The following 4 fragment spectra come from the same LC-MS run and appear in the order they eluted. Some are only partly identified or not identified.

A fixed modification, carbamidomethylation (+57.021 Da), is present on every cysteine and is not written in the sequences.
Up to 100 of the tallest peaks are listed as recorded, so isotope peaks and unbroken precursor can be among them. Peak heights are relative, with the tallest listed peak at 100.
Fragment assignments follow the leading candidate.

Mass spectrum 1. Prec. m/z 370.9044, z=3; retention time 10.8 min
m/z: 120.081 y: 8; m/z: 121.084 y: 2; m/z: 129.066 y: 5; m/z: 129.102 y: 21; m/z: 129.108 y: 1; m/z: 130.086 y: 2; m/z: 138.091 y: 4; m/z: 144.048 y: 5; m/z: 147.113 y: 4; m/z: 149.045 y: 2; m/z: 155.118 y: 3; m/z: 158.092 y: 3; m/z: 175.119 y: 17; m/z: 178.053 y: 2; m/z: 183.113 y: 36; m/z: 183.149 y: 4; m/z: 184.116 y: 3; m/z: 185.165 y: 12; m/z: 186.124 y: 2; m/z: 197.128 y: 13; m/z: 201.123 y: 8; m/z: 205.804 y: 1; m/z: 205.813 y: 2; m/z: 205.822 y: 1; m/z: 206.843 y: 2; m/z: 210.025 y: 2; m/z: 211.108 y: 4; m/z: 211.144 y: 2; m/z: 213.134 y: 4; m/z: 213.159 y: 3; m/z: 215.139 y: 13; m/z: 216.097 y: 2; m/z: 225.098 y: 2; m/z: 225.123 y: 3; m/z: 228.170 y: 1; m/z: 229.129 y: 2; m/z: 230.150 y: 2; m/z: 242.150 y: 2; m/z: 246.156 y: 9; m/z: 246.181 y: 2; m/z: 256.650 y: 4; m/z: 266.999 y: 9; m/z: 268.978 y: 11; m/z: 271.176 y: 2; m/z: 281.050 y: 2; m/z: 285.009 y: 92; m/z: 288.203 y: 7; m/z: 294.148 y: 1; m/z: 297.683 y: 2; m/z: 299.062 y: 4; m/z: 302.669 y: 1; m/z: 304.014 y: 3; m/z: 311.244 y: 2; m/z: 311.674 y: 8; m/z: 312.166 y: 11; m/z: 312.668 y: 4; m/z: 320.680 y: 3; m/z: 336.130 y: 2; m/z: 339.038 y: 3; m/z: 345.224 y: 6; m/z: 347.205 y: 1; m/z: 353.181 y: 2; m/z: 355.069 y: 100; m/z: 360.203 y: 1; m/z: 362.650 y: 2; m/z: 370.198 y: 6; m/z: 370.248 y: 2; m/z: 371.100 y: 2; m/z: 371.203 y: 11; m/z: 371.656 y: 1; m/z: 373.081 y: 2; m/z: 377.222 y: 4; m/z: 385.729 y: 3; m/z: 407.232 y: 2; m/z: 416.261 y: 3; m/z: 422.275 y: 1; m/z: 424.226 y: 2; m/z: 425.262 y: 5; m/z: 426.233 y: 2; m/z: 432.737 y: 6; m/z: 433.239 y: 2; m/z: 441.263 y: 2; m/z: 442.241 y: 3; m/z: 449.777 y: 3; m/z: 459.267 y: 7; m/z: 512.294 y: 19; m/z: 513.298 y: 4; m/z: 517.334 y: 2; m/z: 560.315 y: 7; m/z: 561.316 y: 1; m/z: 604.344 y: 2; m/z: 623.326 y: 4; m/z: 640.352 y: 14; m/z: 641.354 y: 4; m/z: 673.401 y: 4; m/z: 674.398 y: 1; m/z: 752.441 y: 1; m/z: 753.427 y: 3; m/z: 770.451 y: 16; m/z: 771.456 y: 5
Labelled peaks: 158.09 is y1-NH3 | 175.12 is y1 | 185.17 is a2 | 211.14 is b4-NH3++ | 213.16 is b2 | 229.13 is y2-NH3 | 246.16 is y2 | 345.22 is y3 | 385.73 is y7++ | 441.26 is y8-NH3++ | 442.24 is y4-NH3 | 449.78 is y8++ | 459.27 is y4 | 560.32 is y5 | 561.32 is y5 isotope | 673.40 is y6 | 674.40 is y6 isotope | 752.44 is y7-H2O | 753.43 is y7-NH3 | 770.45 is y7 | 771.46 is y7 isotope
ID: LVKPLTNVAR (prob. 99%)

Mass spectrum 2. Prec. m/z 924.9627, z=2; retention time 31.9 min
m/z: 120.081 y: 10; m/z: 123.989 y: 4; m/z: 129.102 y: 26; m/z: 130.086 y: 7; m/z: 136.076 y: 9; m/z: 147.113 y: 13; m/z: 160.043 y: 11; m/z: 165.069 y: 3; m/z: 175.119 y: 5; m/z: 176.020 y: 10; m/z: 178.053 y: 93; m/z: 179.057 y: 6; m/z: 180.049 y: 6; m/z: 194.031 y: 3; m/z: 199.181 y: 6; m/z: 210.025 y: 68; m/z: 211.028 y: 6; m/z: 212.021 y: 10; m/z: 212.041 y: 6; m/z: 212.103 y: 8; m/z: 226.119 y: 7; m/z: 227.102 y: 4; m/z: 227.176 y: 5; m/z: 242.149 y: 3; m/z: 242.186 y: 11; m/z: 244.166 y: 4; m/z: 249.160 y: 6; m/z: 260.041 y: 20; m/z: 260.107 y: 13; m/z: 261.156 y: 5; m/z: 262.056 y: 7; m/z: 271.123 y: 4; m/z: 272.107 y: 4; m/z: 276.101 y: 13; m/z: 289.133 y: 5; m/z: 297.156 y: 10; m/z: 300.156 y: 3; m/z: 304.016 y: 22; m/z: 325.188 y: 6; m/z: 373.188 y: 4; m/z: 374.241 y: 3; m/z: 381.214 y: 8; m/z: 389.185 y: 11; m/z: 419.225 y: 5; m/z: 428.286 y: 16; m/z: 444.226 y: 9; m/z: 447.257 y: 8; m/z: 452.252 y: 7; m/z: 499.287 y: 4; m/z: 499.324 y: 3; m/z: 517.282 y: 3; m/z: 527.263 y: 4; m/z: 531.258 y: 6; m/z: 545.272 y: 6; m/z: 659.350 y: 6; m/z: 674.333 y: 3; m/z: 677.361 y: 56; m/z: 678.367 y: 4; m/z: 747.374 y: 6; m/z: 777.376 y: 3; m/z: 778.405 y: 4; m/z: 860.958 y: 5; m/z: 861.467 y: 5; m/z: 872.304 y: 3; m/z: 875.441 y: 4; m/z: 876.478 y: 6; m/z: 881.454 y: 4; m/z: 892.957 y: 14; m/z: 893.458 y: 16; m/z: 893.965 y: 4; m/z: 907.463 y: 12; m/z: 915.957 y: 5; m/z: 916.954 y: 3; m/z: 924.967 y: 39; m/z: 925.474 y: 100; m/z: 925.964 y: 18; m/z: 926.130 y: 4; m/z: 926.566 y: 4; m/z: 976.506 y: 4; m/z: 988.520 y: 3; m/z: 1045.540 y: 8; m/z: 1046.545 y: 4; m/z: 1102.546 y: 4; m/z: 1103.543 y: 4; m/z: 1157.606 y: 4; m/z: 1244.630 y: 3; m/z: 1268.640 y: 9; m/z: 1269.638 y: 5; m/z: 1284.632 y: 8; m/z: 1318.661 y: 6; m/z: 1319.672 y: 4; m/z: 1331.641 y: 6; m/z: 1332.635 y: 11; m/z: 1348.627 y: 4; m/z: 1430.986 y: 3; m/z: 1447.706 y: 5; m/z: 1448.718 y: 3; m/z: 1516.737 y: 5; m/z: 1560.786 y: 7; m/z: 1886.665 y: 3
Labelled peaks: 175.12 is y1 | 271.12 is b2-H2O | 272.11 is b2-NH3 | 289.13 is b2 | 531.26 is b4 | 747.37 is y6 | 875.44 is y7 | 915.96 is precursor-H2O++ | 988.52 is y8 | 1045.54 is y9 | 1046.55 is y9 isotope | 1102.55 is b9 | 1103.54 is b9 isotope | 1318.66 is y11 | 1319.67 is y11 isotope | 1447.71 is y12 | 1448.72 is y12 isotope | 1560.79 is y13
ID: CKLECLGLQTCPITR (prob. 90%)

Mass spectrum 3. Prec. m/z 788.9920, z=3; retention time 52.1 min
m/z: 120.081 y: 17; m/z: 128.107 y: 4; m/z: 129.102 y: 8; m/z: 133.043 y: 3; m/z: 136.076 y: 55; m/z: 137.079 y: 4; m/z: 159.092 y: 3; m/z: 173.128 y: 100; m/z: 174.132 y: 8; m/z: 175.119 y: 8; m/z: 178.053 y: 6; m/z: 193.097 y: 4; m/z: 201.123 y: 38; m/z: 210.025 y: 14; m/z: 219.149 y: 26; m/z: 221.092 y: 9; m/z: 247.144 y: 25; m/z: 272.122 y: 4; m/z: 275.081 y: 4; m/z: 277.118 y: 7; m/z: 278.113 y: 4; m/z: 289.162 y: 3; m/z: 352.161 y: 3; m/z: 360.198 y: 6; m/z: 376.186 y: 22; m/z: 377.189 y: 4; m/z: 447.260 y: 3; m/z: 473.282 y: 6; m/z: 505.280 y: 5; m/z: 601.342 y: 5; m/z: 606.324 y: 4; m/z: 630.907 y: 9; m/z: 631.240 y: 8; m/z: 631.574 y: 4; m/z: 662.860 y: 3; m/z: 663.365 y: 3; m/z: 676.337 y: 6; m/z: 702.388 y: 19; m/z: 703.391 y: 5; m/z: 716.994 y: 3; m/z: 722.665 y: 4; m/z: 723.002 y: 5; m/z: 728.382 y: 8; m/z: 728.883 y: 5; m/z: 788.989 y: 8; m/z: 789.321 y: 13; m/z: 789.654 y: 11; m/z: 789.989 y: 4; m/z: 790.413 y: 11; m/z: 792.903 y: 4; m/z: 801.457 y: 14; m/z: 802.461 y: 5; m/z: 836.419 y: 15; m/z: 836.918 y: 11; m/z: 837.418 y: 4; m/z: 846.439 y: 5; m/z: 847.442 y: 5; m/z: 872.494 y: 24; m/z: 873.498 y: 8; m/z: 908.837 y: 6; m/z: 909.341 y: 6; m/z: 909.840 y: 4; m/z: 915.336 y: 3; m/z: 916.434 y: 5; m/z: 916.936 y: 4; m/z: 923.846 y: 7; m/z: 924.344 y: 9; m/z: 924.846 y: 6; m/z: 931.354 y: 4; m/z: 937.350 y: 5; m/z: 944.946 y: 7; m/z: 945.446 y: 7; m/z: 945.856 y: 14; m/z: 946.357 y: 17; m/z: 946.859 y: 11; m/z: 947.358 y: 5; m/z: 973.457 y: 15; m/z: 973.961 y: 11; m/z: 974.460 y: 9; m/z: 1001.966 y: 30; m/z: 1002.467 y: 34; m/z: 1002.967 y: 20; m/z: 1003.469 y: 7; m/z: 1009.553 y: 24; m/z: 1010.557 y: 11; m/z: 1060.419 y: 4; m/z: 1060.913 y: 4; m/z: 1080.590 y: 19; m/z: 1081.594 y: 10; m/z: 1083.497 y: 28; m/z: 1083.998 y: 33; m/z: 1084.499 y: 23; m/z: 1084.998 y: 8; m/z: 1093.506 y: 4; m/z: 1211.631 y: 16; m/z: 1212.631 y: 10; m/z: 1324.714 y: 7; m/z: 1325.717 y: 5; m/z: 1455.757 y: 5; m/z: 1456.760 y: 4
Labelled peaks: 120.08 is F immonium | 133.04 is C(cam) immonium | 175.12 is y1 | 219.15 is a2 | 247.14 is b2 | 289.16 is y2 | 376.19 is b3 | 377.19 is b3 isotope | 676.34 is y6 | 788.99 is precursor+++ | 789.32 is precursor+++ isotope | 789.65 is precursor+++ 2nd isotope | 789.99 is precursor+++ 3rd isotope | 937.35 is y16-NH3++ | 945.86 is y16++ | 946.36 is y16++ isotope | 946.86 is y16++ 2nd isotope | 947.36 is y16++ 3rd isotope
ID: VFEVPEMSPVTCCDVSSNNR, carrying a calcium ion in place of two protons (+37.947 Da) at an undetermined site (prob. 40%); else none of these (prob. 60%)

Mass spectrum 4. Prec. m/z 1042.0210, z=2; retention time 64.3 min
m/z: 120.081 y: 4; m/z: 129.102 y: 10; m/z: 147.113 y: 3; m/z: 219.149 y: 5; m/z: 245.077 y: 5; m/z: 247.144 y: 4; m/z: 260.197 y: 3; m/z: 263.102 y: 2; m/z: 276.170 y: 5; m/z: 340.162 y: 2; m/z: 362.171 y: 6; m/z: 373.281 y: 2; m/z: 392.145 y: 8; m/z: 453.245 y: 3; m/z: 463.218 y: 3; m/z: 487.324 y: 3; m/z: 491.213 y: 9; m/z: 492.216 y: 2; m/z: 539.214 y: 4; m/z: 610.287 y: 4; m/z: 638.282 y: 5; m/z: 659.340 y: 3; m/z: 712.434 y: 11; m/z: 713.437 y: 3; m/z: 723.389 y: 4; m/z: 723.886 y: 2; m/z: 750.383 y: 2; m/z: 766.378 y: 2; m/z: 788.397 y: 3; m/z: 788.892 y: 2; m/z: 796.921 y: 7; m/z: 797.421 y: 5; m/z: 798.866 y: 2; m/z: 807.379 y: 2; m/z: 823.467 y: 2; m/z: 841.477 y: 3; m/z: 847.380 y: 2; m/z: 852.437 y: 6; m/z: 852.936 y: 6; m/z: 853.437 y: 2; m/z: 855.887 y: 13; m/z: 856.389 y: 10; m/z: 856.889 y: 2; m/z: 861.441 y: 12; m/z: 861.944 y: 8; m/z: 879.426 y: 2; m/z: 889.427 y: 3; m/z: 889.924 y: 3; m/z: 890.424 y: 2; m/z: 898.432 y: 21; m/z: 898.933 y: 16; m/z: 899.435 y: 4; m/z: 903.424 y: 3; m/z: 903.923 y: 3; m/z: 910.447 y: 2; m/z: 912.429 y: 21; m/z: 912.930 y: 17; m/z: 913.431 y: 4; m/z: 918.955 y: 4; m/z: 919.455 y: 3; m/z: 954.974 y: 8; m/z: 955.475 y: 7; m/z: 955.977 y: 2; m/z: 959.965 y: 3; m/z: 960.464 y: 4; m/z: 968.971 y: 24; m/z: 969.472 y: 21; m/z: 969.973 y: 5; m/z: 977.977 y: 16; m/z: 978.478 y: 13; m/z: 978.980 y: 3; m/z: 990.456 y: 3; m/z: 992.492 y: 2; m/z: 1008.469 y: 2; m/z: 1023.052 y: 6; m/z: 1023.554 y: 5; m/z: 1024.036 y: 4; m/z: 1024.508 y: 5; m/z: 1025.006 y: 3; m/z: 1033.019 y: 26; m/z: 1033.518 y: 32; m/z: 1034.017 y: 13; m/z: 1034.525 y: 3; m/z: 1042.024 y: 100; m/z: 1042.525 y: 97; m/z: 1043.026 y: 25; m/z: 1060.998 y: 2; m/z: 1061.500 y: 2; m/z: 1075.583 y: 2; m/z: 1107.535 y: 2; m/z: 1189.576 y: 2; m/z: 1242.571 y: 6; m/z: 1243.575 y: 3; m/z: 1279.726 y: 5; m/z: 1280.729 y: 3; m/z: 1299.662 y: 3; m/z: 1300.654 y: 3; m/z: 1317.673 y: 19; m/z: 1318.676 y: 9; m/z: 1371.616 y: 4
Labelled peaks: 120.08 is F immonium | 129.10 is y1-H2O | 147.11 is y1 | 219.15 is a2 | 245.08 is int(DE) | 247.14 is b2 | 260.20 is y2 | 263.10 is int(FD) | 276.17 is int(FK) | 340.16 is int(PQN) | 362.17 is b3 | 373.28 is y3 | 392.15 is int(FDE) | 453.25 is int(PQNL) | 463.22 is a4 | 487.32 is y4 | 491.21 is b4 | 492.22 is b4 isotope | 539.21 is int(FDEF) | 610.29 is a5 | 638.28 is b5 | 659.34 is y11++ | 712.43 is y6 | 713.44 is y6 isotope | 723.39 is y12++ | 723.89 is y12++ isotope | 766.38 is b6 | 796.92 is y13++ | 797.42 is y13++ isotope | 798.87 is b13++ | 823.47 is y7-H2O | 841.48 is y7 | 847.38 is b14-NH3++ | 852.44 is y14-H2O++ | 852.94 is y14-H2O++ isotope | 853.44 is y14-H2O++ 2nd isotope | 855.89 is b14++ | 856.39 is b14++ isotope | 856.89 is b14++ 2nd isotope | 861.44 is y14++ | 861.94 is y14++ isotope | 903.42 is b15-H2O++ | 903.92 is b15-H2O++ isotope | 910.45 is y15-NH3++ | 912.43 is b15++ | 912.93 is b15++ isotope | 913.43 is b15++ 2nd isotope | 918.96 is y15++ | 919.46 is y15++ isotope | 959.97 is b16-H2O++ | 960.46 is b16-NH3++ | 968.97 is b16++ | 969.47 is b16++ isotope | 969.97 is b16++ 2nd isotope | 990.46 is y8-H2O | 992.49 is y16++ | 1008.47 is y8 | 1033.02 is precursor-H2O++ | 1033.52 is precursor-H2O++ isotope | 1034.02 is precursor-H2O++ 2nd isotope | 1034.53 is precursor-H2O++ 3rd isotope | 1042.02 is precursor++ | 1042.53 is precursor++ isotope | 1043.03 is precursor++ 2nd isotope | 1075.58 is b9 | 1107.54 is y9 | 1242.57 is b10 | 1243.58 is b10 isotope | 1299.66 is y11-H2O | 1300.65 is y11-H2O isotope | 1317.67 is y11 | 1318.68 is y11 isotope | 1371.62 is b11
ID: VFDEFKPLVEEPQNLIK plus a calcium ion in place of two protons (+37.947 Da), site not determined (prob. 90%)

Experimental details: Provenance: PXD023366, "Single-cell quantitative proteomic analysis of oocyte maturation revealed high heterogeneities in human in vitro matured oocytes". The sample analysed here came from Homo sapiens. Experimental condition: material: oocyte (single cell); time: metaphase II; treatment: in vitro maturation. Proteins were subjected to digestion with trypsin. The instrument was Q Exactive HF, and the fragmentation method was HCD.